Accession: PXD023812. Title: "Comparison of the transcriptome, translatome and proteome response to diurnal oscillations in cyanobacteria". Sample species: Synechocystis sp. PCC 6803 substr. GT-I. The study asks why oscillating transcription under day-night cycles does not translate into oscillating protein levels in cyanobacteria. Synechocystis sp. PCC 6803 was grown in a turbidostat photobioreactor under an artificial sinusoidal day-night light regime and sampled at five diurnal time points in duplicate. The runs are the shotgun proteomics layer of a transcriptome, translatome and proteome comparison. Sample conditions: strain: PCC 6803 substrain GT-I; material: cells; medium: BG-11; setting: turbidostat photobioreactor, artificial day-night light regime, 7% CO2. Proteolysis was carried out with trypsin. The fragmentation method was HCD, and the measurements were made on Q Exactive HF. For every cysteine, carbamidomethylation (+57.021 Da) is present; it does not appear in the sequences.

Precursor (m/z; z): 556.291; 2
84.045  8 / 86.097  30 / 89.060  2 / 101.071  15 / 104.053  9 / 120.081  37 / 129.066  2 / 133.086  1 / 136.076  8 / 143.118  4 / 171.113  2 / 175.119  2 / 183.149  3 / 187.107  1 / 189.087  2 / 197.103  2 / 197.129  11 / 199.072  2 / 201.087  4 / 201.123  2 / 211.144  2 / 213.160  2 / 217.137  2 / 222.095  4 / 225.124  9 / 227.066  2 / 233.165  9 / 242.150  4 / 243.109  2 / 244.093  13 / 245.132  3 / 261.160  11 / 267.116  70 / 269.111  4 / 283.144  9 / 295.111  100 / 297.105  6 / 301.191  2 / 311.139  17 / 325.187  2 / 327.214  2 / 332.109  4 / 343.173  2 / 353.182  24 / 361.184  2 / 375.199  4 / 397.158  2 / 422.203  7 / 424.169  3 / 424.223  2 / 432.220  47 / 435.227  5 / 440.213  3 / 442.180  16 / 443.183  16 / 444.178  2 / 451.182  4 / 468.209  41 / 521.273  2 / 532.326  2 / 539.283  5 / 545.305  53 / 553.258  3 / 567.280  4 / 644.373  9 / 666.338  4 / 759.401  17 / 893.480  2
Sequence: [Gln->pyro-Glu]-QLQDVLGREA (prob. 0.99)
Mods: cyclisation to pyroglutamate on the N-terminus | Molecular formula: C47H78N14O17 | Calculated mass: 1110.5669 Da | Matched intensity: 43% | Backbone bonds with an ion: 7 of 9 | Source protein: Photosystem II reaction center protein Y (psbY, P73676) | Organism: Synechocystis sp. | Measured neutral mass: 1110.567 Da | Order not shown by the fragments: Q1-L2, E9-A10
Ion assignments: y5 (545.305) | y4 (432.220) | b4 (468.209) | imm(L/I) (86.097) | b3 (353.182) | y7 (759.401) | imm(Q) (101.071) | a2 (197.129) | y6 (644.373) | b2 (225.124) | a1 (84.045) | a5 (539.283) | y8-H2O^2+ (435.227) | y2-H2O (201.087) | b4-NH3 (451.182) | b5 (567.280) | y3 (375.199) | a4 (440.213) | a3 (325.187) | int. LGR (327.214) | int. GRE (343.173) | b8 (893.480)